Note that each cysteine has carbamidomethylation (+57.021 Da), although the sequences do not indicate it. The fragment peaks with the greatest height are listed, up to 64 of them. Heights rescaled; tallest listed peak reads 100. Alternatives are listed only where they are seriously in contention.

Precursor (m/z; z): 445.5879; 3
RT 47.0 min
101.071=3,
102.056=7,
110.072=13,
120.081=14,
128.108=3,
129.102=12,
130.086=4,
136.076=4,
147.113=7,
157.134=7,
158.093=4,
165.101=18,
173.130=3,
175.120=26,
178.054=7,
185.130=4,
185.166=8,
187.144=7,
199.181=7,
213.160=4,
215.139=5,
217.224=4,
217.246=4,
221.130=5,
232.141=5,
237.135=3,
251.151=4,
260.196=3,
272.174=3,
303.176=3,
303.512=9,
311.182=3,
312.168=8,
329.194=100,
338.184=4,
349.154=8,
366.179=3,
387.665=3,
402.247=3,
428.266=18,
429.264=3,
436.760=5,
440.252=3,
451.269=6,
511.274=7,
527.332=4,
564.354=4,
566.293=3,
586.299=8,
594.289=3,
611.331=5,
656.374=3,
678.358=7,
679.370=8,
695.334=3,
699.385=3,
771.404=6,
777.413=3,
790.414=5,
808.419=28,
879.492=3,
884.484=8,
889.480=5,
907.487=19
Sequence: LTVHLDEVVPGR
P(correct): 0.99
Modified residues: none
Chemical formula: C59H99N17O18
Precursor mass error: +4.8 ppm
Intensity explained: 67%
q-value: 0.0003
Protein: Sugar phosphate isomerase/epimerase family protein (KB449_14835, A0ABT6THD0)
Neutral mass: 1333.742 Da
Residues the ladder does not order: none
Peak annotations: 329.194 y(3) | 808.419 b(7) | 175.120 y(1) | 907.487 b(8) | 165.101 y(3)^2 | 428.266 y(4) | 110.072 immonium H | 312.168 y(3)-NH3 | 884.484 y(8) | 679.370 b(6) | 511.274 y(9)^2 | 102.056 immonium E | 187.144 a(2) | 451.269 b(4) | 771.404 y(7) | 232.141 y(2) | 611.331 y(11)^2 | 790.414 b(7)-H2O | 215.139 b(2) | 889.480 b(8)-H2O | 338.184 int TVH | 527.332 y(5) | 158.093 y(1)-NH3 | 251.151 int HL | 564.354 b(5) | 879.492 a(8) | 237.135 int VH | 311.182 y(3)-H2O | 366.179 int HLD | 656.374 y(6)

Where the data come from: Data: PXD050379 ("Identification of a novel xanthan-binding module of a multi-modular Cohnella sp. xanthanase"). The sample derives from Cohnella sp. Sample conditions: strain: 56 VKM B-36720; genome: JAZDQE000000000; material: culture supernatant (secretome); extract: in-gel tryptic digest. Protein cleavage by trypsin. Acquisition: HCD on Q Exactive HF.